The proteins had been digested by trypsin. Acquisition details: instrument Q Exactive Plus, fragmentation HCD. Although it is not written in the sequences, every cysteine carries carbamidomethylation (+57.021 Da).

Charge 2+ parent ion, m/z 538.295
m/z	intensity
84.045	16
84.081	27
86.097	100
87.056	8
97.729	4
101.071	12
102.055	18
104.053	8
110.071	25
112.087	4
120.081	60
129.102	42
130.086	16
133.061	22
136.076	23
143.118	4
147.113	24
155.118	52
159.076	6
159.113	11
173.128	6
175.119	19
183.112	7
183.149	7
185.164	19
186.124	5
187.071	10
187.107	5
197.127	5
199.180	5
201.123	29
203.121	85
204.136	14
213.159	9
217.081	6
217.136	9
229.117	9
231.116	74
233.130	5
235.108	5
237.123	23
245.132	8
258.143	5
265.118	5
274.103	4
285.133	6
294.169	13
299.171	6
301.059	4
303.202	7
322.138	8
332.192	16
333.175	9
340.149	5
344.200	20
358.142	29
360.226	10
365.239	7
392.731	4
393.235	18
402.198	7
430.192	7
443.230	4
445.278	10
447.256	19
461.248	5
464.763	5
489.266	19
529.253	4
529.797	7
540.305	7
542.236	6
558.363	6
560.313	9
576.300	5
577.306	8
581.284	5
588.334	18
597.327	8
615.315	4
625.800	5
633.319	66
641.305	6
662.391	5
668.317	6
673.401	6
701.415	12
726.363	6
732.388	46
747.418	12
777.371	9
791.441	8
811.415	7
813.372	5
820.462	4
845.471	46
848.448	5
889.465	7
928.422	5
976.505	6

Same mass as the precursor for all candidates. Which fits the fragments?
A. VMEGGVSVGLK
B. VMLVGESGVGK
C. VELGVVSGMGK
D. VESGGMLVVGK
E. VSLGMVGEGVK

B, sequence VMLVGESGVGK. Ion matches (b and y): 4 for A, 12 for B, 4 for C, 6 for D and 7 for E.

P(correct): 0.99
Fragment ions: 147.11 y1 | 204.14 y2 | 303.20 y3 | 360.23 y4 | 447.26 y5 | 576.30 y6 | 633.32 y7 | 732.39 y8 | 845.47 y9 | 976.51 y10 | 231.12 b2 | 344.20 b3 | 129.10 y1-H2O | 130.09 y1-NH3 | 186.12 y2-H2O | 187.11 y2-NH3 | 615.32 y7-H2O | 203.12 a2 | 274.10 int GES | 84.05 Imm-E-H2O | 84.08 Imm-K-NH3 | 86.10 Imm-L/I | 102.06 Imm-E | 104.05 Imm-M
Likely also present: QGAFLVNTAR (2+), giving 175.12 y1 | 461.25 y4 | 560.31 y5 | 673.40 y6 | 820.46 y7